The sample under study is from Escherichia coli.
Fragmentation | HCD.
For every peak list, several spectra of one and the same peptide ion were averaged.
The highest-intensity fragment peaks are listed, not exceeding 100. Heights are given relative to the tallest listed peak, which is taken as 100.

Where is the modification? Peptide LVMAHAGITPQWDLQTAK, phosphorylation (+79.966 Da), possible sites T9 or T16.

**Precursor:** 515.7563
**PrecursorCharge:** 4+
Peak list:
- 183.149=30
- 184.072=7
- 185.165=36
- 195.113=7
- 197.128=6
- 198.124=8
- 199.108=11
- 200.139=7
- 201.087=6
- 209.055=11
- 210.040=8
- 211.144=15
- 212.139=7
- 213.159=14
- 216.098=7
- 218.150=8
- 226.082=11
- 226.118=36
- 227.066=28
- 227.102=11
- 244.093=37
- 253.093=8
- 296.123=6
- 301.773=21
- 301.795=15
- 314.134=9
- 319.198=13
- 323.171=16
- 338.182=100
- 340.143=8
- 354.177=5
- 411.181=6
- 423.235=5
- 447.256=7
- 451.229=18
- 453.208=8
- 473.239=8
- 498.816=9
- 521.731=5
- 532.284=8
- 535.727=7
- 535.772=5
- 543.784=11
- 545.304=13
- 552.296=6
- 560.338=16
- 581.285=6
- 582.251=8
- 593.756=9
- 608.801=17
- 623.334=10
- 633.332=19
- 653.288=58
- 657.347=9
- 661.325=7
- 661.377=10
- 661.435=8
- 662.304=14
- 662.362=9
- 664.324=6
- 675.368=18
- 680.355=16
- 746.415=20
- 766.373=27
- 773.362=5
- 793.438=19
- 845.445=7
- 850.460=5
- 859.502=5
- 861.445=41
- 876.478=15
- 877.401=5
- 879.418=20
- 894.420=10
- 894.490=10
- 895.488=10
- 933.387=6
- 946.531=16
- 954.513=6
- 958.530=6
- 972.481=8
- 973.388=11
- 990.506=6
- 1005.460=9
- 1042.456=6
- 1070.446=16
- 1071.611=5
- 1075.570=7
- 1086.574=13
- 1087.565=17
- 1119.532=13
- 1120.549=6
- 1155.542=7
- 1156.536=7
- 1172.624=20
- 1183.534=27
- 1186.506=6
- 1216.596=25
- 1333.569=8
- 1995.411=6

The assignment to T9 agrees with y5 at 560.338, y6 at 675.368 and y7 at 861.445, while the assignment to T16 does not. The peptide is LVMAHAGIT(ph)PQWDLQTAK, with the modification on T9.

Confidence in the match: 0.99
Peak labels: 185.165 -> a2, 200.139 -> y2-H2O, 213.159 -> b2, 218.150 -> y2, 319.198 -> y3, 340.143 -> internal MAH, 411.181 -> internal MAHA, 447.256 -> y4, 543.784 -> y9^2+, 552.296 -> b5, 560.338 -> y5, 623.334 -> b6, 675.368 -> y6, 680.355 -> b7, 793.438 -> b8, 861.445 -> y7, 876.478 -> b9-H3PO4, 972.481 -> y8-NH3